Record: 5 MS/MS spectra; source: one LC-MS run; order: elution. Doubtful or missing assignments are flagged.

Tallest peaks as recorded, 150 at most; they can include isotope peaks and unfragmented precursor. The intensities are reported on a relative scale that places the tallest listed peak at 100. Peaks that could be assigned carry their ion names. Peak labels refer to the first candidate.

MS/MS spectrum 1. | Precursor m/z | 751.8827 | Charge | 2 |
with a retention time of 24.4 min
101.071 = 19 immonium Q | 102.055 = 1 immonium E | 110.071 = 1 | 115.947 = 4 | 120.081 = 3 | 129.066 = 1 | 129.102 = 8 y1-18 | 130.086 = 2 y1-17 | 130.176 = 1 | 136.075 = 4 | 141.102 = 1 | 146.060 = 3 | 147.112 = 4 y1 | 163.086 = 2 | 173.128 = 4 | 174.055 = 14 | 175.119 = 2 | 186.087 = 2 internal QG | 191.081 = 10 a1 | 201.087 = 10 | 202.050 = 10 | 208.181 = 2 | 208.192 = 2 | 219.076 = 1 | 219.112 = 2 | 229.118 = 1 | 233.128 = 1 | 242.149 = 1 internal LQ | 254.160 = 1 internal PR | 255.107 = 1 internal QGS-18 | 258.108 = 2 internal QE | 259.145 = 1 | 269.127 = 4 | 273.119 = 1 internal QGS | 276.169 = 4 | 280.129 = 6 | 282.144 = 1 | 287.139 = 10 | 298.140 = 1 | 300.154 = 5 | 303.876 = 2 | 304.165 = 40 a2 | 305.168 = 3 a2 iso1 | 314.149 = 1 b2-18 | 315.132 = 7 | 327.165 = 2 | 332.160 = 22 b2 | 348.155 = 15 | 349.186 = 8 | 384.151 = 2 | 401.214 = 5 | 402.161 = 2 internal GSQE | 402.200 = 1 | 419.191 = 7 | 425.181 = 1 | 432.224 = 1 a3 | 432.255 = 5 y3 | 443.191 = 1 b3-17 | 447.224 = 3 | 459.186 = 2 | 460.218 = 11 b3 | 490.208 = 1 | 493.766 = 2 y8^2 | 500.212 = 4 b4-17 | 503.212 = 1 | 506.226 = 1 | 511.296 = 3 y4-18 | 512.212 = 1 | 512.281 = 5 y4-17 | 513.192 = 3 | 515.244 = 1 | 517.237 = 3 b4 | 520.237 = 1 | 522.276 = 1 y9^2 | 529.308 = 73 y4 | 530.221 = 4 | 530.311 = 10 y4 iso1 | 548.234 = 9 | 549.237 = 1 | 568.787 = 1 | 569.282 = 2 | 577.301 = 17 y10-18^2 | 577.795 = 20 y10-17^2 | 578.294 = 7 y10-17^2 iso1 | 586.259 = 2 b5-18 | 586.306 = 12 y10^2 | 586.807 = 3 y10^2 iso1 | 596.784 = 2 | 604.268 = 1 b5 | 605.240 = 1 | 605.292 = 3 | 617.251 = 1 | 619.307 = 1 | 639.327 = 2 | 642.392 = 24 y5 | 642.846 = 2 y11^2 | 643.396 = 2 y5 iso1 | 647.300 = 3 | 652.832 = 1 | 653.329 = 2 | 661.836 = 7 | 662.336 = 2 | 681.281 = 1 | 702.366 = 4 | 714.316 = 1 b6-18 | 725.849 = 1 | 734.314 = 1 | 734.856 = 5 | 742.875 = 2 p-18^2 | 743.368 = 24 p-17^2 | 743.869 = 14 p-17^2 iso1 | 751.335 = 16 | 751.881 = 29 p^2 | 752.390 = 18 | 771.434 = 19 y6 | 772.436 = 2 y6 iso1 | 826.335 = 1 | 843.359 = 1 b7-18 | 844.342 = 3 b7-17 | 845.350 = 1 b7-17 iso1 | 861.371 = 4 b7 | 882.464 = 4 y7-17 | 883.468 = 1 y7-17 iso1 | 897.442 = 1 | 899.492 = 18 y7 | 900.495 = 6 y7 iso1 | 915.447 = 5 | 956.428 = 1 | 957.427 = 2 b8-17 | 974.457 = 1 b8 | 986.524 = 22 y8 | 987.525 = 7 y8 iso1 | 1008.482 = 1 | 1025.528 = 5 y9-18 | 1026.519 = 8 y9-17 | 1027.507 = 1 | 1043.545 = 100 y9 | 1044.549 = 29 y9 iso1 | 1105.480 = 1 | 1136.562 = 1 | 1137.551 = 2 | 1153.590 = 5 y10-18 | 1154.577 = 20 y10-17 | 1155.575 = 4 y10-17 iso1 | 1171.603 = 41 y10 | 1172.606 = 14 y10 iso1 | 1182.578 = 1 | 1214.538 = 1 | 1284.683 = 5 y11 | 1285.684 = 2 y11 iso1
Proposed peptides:
* W[Dioxidation]LQGSQELPREK - 0.90
Modifications: dioxidation on W1; Theoretical neutral mass: 1501.7525 Da; Neutral mass: 1501.751 Da; Stretches of unproven order: R10-E11

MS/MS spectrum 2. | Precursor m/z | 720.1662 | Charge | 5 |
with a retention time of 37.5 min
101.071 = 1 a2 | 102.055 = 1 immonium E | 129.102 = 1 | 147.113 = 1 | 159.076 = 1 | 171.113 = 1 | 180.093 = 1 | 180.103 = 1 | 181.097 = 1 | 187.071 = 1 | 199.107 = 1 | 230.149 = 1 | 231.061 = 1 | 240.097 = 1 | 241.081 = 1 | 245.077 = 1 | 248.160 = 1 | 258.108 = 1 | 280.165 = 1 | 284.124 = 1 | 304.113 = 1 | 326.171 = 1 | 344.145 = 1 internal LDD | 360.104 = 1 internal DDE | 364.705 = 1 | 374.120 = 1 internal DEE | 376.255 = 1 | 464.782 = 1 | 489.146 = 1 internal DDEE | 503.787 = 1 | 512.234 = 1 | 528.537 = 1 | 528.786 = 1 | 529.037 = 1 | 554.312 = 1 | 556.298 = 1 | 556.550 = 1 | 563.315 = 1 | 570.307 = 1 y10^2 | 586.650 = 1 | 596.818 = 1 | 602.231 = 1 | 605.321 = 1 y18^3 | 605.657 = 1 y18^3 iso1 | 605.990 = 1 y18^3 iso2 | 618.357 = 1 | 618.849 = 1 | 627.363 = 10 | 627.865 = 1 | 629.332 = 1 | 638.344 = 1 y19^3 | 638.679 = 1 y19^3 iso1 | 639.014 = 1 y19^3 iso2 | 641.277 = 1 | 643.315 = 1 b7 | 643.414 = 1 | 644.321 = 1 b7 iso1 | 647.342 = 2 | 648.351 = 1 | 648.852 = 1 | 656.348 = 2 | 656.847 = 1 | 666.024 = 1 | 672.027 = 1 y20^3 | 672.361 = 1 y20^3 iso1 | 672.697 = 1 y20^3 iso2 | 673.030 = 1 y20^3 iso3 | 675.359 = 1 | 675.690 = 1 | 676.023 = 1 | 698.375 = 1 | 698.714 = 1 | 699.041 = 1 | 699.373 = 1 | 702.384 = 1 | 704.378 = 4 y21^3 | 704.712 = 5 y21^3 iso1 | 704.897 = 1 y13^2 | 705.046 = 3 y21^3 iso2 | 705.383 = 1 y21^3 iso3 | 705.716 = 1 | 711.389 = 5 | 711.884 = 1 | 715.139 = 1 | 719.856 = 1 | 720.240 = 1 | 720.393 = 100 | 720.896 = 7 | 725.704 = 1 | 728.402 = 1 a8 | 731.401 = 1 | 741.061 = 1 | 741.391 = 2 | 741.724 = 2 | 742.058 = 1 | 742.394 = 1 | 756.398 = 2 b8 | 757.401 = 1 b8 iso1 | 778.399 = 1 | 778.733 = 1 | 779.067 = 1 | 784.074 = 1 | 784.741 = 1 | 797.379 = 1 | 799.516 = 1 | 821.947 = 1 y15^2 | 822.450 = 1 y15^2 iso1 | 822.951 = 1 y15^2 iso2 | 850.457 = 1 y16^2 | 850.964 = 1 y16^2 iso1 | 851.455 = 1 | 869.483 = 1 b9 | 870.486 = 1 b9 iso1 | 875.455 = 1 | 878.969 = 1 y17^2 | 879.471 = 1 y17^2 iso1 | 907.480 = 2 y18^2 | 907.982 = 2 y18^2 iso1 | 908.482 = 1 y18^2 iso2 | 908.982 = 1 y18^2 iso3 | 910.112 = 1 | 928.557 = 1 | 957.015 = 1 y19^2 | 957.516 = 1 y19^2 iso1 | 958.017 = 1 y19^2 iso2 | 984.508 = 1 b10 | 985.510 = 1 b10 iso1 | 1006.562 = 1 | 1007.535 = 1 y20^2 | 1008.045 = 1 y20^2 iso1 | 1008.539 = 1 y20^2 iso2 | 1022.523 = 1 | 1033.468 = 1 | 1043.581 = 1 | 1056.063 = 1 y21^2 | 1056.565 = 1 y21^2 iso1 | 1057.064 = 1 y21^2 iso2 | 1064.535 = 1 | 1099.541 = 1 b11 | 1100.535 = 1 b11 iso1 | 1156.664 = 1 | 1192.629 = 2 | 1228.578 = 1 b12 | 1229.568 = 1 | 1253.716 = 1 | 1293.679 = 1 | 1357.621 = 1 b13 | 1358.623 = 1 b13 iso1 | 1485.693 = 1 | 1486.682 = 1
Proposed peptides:
* GAGRETAILDDEEQPTVGGGPHLGVYPGHRPGLSR as its M+1 isotope - 0.99
Modifications: none; Theoretical neutral mass: 3594.7928 Da; Neutral mass: 3595.795 Da (M+1 peak); Stretches of unproven order: G1-A7, P21-H22, L23-V25, Y26-R35

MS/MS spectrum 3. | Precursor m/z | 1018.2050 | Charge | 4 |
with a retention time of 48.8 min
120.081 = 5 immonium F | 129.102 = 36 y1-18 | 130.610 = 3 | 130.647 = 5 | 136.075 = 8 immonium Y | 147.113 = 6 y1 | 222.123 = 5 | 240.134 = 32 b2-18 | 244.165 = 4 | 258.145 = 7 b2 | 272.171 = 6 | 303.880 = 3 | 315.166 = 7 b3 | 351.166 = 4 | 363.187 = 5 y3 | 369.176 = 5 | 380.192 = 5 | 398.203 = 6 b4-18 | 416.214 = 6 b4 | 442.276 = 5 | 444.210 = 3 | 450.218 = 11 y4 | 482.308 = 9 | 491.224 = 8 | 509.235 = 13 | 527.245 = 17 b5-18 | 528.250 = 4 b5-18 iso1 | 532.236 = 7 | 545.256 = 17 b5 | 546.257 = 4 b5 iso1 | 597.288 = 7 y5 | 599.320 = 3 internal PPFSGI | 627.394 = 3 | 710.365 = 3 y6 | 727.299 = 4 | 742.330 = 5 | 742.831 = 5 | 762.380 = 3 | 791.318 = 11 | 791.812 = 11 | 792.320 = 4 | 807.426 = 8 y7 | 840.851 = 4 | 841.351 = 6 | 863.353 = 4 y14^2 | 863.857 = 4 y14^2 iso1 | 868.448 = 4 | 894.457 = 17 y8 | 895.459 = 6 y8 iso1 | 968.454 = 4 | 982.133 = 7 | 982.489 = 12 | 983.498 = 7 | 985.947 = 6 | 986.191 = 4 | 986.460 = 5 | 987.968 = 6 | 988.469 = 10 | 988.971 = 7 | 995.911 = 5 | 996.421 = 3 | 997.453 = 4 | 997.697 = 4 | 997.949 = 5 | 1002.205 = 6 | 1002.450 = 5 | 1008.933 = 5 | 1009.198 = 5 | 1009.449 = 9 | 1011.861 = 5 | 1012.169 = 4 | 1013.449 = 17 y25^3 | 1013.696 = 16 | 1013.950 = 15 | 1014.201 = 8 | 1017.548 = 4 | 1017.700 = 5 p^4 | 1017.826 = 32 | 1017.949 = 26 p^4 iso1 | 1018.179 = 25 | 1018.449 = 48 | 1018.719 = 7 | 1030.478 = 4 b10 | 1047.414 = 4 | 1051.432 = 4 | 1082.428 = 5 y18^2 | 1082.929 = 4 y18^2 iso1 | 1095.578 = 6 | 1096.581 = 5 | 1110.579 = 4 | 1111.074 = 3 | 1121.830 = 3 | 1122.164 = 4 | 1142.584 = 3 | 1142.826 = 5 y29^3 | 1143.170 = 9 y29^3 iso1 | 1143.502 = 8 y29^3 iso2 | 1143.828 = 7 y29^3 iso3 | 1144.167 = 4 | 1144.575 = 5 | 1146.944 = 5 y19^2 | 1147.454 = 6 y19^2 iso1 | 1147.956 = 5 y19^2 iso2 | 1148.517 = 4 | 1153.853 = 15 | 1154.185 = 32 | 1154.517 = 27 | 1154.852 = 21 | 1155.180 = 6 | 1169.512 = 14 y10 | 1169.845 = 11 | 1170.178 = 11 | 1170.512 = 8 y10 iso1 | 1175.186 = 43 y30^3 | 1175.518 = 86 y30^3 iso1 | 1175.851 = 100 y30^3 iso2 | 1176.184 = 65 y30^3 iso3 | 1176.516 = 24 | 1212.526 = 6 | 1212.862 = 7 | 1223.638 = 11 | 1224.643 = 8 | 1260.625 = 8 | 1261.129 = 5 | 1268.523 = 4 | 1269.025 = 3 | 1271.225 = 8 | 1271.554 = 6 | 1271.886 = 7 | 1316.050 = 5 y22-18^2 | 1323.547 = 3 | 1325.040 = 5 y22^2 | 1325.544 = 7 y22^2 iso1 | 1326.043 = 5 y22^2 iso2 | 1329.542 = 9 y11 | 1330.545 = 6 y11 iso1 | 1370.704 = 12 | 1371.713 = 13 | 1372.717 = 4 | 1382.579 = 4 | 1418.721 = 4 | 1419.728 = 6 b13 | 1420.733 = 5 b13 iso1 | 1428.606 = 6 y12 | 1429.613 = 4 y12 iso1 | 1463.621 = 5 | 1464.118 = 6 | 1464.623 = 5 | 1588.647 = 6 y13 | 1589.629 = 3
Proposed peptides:
* EKGTEPPFSGIYLNNKEAGM[Oxidation]YHC[Carbamidomethyl]VC[Carbamidomethyl]C[Carbamidomethyl]DSPLFSSEK as its M+2 isotope - 0.99
Modifications: oxidation on M20, carbamidomethylation on C23, carbamidomethylation on C25 and carbamidomethylation on C26; Theoretical neutral mass: 4066.7846 Da; Neutral mass: 4068.791 Da (M+2 peak); Stretches of unproven order: E1-K2, P7-G10, I11-L13, N14-K16, A18-Y21, C26-D27, S33-E34

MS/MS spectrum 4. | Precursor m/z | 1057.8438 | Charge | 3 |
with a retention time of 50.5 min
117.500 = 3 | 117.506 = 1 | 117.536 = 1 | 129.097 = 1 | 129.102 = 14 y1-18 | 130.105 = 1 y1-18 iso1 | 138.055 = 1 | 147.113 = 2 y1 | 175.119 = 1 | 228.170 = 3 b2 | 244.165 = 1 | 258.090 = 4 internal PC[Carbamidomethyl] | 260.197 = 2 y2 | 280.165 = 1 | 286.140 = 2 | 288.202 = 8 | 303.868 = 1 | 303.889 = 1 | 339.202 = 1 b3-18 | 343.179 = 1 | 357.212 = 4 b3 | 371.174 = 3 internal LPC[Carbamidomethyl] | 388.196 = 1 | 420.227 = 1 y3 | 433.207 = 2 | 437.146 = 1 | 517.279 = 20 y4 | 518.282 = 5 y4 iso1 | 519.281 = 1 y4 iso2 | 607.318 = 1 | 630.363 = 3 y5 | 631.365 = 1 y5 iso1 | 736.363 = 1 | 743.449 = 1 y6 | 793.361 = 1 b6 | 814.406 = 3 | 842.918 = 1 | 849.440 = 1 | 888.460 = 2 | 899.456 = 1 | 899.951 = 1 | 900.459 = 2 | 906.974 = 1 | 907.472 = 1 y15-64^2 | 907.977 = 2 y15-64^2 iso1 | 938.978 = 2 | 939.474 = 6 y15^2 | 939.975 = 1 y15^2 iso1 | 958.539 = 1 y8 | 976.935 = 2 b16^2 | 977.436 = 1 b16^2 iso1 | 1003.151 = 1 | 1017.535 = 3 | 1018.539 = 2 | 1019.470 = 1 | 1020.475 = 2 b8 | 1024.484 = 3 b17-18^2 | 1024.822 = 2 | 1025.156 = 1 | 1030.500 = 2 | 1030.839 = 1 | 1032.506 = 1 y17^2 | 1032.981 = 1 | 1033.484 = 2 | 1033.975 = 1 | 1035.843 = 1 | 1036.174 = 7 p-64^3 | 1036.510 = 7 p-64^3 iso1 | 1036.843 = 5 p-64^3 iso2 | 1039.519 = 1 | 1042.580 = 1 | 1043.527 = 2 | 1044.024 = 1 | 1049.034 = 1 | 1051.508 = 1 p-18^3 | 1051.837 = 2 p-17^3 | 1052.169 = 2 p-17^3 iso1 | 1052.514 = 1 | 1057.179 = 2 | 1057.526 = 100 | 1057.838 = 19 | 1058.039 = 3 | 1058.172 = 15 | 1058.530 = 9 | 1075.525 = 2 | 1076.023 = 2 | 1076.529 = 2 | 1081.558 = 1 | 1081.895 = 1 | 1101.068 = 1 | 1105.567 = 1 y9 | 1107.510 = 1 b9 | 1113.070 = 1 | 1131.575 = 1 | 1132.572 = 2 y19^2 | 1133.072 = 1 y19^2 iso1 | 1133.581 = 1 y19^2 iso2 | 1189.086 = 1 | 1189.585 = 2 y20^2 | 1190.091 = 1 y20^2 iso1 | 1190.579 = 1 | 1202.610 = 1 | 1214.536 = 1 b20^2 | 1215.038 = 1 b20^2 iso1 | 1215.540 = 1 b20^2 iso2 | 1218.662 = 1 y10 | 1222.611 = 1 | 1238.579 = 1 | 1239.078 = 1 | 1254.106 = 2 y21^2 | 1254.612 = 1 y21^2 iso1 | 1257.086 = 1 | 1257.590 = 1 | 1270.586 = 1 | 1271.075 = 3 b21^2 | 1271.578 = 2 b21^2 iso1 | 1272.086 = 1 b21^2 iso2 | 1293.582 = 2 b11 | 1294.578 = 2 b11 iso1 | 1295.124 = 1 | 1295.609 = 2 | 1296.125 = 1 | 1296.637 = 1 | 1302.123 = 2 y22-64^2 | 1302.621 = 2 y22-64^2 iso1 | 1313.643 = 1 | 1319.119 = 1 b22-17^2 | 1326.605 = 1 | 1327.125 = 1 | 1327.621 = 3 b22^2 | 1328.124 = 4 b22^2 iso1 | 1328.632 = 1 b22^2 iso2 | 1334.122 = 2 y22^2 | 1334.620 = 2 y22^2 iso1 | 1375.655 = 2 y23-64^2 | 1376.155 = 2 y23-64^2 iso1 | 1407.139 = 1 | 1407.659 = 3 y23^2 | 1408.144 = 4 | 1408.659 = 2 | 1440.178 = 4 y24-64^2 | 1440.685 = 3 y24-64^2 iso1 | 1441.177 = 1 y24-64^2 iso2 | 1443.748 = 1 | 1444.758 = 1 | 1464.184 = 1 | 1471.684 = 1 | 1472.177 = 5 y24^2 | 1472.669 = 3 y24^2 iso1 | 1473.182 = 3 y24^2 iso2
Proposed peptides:
* VKEFC[Carbamidomethyl]ENLSADC[Carbamidomethyl]REN[Deamidated]VIM[Oxidation]SQILPC[Carbamidomethyl]IK as its M+1 isotope - 0.65
* VKEFC[Carbamidomethyl]ENLSADC[Carbamidomethyl]RENVIM[Oxidation]SQILPC[Carbamidomethyl]IK as its M+2 isotope - 0.25
Neutral mass: 3170.510 Da (M+1 peak)

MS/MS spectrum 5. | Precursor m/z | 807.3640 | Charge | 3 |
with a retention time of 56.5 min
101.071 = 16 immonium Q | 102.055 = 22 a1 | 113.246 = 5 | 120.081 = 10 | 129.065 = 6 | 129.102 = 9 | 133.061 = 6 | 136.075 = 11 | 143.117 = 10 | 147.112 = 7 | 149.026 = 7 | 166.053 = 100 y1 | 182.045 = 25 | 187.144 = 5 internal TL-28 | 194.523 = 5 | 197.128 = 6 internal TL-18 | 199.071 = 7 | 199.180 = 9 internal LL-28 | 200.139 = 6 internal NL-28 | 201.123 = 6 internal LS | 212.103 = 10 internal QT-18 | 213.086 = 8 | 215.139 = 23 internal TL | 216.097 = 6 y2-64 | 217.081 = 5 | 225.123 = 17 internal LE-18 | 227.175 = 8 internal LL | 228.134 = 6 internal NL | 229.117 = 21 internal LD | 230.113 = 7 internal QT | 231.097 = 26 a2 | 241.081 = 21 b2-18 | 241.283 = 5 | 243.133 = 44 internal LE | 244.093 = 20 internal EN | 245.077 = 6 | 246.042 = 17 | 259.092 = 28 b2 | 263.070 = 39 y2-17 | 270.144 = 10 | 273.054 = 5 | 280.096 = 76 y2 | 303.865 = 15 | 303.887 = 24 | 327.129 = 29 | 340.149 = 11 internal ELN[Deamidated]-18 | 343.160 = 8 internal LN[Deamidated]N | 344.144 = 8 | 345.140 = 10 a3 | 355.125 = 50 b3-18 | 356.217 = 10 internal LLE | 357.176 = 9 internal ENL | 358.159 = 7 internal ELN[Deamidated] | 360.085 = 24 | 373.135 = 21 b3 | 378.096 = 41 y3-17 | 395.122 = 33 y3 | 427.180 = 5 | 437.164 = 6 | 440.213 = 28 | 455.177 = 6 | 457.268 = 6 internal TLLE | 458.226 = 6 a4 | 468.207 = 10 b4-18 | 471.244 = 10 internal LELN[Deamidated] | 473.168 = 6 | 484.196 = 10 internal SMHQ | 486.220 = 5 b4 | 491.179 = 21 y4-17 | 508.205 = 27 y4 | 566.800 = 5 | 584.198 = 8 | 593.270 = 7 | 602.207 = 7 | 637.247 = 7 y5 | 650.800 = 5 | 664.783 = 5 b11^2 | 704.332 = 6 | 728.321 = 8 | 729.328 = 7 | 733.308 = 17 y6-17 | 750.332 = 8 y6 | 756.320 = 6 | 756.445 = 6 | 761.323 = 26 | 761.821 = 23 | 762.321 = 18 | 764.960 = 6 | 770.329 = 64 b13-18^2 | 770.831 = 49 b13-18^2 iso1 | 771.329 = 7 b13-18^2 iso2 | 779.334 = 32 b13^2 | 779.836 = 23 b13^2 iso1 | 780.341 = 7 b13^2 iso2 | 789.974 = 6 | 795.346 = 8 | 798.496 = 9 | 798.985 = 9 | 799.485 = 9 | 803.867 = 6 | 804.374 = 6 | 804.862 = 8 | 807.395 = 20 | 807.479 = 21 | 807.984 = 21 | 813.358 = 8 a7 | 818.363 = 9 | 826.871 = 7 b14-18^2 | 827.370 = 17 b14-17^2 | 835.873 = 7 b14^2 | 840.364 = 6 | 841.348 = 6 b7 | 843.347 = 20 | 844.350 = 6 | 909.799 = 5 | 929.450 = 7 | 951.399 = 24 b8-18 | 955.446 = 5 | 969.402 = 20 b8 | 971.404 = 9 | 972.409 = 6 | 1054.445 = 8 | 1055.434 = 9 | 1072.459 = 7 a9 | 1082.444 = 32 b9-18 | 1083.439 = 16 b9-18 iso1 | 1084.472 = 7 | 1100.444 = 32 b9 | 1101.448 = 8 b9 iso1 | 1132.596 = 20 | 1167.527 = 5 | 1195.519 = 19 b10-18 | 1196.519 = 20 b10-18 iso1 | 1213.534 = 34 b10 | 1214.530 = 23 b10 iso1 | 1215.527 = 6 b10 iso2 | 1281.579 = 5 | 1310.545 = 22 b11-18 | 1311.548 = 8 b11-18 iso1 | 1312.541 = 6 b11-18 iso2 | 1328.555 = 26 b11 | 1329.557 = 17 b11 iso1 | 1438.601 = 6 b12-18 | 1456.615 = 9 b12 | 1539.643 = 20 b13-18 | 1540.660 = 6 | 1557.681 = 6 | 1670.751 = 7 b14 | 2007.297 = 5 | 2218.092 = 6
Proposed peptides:
* EENLSMHQMLDQTLLELN[Deamidated]NM[Oxidation] - 0.98
Modifications: deamidation on N18 and oxidation on M20; Theoretical neutral mass: 2419.0705 Da; Neutral mass: 2419.070 Da; Stretches of unproven order: S5-H7

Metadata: The biological source of the sample is Homo sapiens. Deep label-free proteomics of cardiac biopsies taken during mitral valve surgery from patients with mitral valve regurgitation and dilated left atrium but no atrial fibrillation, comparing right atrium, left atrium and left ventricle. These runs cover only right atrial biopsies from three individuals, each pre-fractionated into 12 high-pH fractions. Protease used: trypsin. For these measurements the instrument was Q Exactive and fragmentation was done by HCD.